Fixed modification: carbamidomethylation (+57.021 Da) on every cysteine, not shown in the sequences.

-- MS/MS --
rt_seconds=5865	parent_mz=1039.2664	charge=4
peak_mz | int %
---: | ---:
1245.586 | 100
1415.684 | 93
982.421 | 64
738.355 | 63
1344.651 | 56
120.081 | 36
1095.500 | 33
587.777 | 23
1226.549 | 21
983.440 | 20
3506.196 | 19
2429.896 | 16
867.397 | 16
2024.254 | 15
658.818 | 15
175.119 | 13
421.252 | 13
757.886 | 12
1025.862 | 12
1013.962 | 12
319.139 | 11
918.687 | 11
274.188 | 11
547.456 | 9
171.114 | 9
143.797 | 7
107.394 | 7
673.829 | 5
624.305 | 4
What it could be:
1. VFHNIDTEFAAVAVVGVGLEGIGFNELEMLDEGMEFVR [90%]
Chemical formula: C187H285N45O58S2; Theoretical neutral mass: 4153.0177 Da; Mass error: +4.5 ppm; Intensity explained: 78%; Bond coverage: 13 of 37; Taxon: Drosophila melanogaster; Residues the ladder does not order: V1-A10, V15-E28, G33-E35
Marked peaks: 175.119 y1 +R, 274.188 y2 +V, 421.252 y3 +F, 738.355 y6 +GME, 867.397 y7 +E, 982.421 y8 +D, 1095.500 y9 +L, 1226.549 y10 +M, 587.777 b10(2+), 1245.586 b11 +A, 1344.651 b12 +V, 1415.684 b13 +A, 757.886 b14(2+) +V, 319.139 internal GFN, 120.081 immonium F

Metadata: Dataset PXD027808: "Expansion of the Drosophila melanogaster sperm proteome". The sample was taken from Drosophila melanogaster. Recorded for this sample: strain: w1118; material: sperm from seminal vesicles; time: 7 days old; medium: cornmeal medium. Enzyme used for proteolysis: trypsin. MS/MS acquired on Q Exactive.